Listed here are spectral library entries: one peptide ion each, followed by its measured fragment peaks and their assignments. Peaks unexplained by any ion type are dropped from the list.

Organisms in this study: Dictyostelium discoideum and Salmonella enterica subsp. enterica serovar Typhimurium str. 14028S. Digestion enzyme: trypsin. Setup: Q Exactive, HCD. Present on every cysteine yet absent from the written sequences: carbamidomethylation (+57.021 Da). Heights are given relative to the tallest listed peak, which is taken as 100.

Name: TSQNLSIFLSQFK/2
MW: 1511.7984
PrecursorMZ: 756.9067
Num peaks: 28
101.071 69 imm(Q)
120.080 87 imm(F)
129.102 32 y1-H2O
130.085 15 y1-NH3
147.112 39 y1
183.112 9 internal-LS-H2O
189.085 13 b2
201.121 13 internal-LS
216.098 17 internal-SQ
228.134 29 internal-NL
233.165 10 internal-IF-CO
243.108 11 internal-QN
261.157 12 internal-IF
276.168 9 y2-H2O
294.179 28 y2
330.141 9 internal-SQN
348.192 11 internal-SIF
405.212 12 y3-NH3
414.157 10 b4-NH3
431.186 14 b4
509.273 60 y4
622.345 25 y5
769.423 78 y6
873.462 10 b8-H2O
882.497 32 y7
969.535 100 y8
1082.619 11 y9
1196.644 34 y10
How sure: very high, 99%

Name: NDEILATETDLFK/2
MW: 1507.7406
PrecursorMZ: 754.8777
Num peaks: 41
102.055 10 imm(E)
120.080 8 imm(F)
129.102 5 y1-H2O
130.086 3 y1-NH3
147.112 7 y1
199.180 2 internal-IL-CO
202.082 11 a2
212.067 3 b2-H2O
213.050 8 b2-NH3
215.138 5 internal-EI-CO
227.175 2 internal-IL
230.076 78 b2
231.098 2 internal-TE
243.133 5 internal-EI
245.076 8 internal-DE
294.180 14 y2
330.164 3 internal-TDL
331.123 3 a3
340.148 3 internal-DEI-H2O
341.108 8 b3-H2O
342.091 12 b3-NH3
346.124 2 internal-ETD
358.160 6 internal-DEI
359.118 100 b3
407.264 10 y3
444.205 5 a4
447.169 5 internal-TETD
454.191 3 b4-H2O
455.175 6 b4-NH3
472.202 23 b4
522.293 6 y4
585.286 3 b5
623.337 12 y5
752.380 9 y6
853.426 27 y7
906.449 5 y8-H2O
924.464 45 y8
1019.536 6 y9-H2O
1037.547 52 y9
1150.634 16 y10
1279.676 5 y11
How sure: very high, 99%